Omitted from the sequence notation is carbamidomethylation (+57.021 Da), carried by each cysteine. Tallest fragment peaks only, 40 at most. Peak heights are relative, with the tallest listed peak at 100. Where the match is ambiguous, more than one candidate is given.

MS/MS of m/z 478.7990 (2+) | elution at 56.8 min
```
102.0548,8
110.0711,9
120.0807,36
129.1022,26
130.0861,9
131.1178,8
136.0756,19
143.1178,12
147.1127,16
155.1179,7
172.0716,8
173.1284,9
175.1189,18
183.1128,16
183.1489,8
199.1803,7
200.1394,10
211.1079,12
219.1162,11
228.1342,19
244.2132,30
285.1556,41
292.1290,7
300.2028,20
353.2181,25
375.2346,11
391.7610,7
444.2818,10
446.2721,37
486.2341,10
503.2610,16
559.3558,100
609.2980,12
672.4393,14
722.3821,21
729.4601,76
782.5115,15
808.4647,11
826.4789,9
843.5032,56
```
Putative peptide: INGILAISR (0.99)
Modifications: none
Elemental formula: C42H77N13O12
Precursor error: +2.1 ppm
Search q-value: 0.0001
Neutral mass: 955.583 Da
Residues whose order the peaks leave open: I7-S8
Annotation: [(175.1189, "y1 +R"), (375.2346, "y3 +IS"), (446.2721, "y4 +A"), (559.3558, "y5 +L"), (672.4393, "y6 +I"), (729.4601, "y7 +G"), (843.5032, "y8 +N"), (228.1342, "b2 +IN"), (285.1556, "b3 +G"), (826.4789, "y8-NH3"), (211.1079, "b2-NH3"), (200.1394, "a2"), (172.0716, "NG internal")]

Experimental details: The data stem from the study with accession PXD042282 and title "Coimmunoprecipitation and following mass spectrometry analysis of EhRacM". The sample was sourced from Entamoeba histolytica HM-1:IMSS. Sample conditions: strain: HM-1:IMSS; material: trophozoites; genotype: empty vector (pEhEx-HA mock); treatment: DSP crosslinking; medium: BIS medium; extract: anti-HA co-immunoprecipitation eluate. The protein sample was treated with trypsin for digestion. Mass spectrometer: Orbitrap Fusion Lumos.